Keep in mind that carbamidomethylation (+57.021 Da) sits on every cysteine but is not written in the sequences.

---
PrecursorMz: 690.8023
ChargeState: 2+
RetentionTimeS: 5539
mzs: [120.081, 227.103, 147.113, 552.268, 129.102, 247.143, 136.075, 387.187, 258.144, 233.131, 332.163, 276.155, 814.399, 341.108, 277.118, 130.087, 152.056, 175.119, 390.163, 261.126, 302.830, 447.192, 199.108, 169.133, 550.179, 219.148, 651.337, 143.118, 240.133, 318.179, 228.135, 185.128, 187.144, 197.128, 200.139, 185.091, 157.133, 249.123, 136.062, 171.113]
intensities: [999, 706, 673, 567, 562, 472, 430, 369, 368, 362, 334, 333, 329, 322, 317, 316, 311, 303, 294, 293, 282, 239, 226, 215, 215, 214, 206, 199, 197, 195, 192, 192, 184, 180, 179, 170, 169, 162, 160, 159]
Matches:
1. [Gln->pyro-Glu]-QDNPEYVFEEK | 0.99
Modified residues: cyclisation to pyroglutamate on the N-terminus
Elemental formula: C62H85N13O23
Intensity explained: 64%
Bonds covered: 6 of 10
Organism: Proteus mirabilis
Neutral mass: 1379.590 Da
Residues whose order the peaks leave open: Q1-N3, P4-E5, F8-E9
Ion assignments: 120.081 is imm(F); 129.102 is y1-H2O; 130.087 is y1-NH3; 136.075 is imm(Y); 147.113 is y1; 199.108 is PE-CO internal; 219.148 is VF-CO internal; 227.103 is PE internal; 247.143 is VF internal; 249.123 is FE-CO internal; 258.144 is y2-H2O; 276.155 is y2; 277.118 is FE internal; 341.108 is b3; 387.187 is y3-H2O; 390.163 is PEY internal; 550.179 is b5-NH3; 552.268 is y4; 651.337 is y5; 814.399 is y6

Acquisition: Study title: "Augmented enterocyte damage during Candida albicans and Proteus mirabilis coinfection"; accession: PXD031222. Species in the dataset: Candida albicans and Proteus mirabilis HI4320. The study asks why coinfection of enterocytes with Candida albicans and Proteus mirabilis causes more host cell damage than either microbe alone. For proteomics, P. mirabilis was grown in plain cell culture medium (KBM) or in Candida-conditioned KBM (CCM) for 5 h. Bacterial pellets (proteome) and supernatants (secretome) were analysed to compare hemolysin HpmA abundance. Sample conditions: strain: HI4320; medium: KBM cell culture medium; treatment: none (unconditioned medium); time: 5 h. Enzymatic digestion was performed using trypsin. Instrument: Q Exactive HF.